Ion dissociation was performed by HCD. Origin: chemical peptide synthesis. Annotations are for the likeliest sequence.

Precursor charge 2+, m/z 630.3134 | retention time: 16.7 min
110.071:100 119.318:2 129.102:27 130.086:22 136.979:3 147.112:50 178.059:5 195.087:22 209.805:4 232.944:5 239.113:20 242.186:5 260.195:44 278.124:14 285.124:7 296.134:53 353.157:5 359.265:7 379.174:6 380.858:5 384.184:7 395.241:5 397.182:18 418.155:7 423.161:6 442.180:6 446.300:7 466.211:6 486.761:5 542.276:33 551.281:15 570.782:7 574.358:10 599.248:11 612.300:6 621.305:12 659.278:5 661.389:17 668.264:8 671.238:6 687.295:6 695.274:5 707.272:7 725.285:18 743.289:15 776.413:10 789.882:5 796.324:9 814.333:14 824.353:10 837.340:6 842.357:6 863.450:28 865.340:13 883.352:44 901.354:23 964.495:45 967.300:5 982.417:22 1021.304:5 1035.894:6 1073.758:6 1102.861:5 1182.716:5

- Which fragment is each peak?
  immonium H 110.071
b3 296.134
y1 147.112
y10 964.495
b10-H2O 883.352
y2 260.195
y11-H2O^2+ 542.276
y9 863.450
y1-H2O 129.102
b10 901.354
b11-H2O 982.417
y1-NH3 130.086
internal GH 195.087
internal HT 239.113
b4 397.182
b8-H2O 725.285
y7 661.389
y11^2+ 551.281
b8 743.289
b9 814.333
b3-H2O 278.124
prec-H2O^2+ 621.305
b6 599.248
y8 776.413
y6 574.358
b9-H2O 796.324
b7-H2O 668.264
y4 446.300
y3 359.265
y12-H2O^2+ 570.782
b4-H2O 379.174
b10-H2O^2+ 442.180
b5-H2O 466.211
y2-H2O 242.186

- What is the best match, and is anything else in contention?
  {"TGHTSDSGASVIK": "99%"}

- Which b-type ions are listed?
  b3, b4, b6, b8, b9 and b10.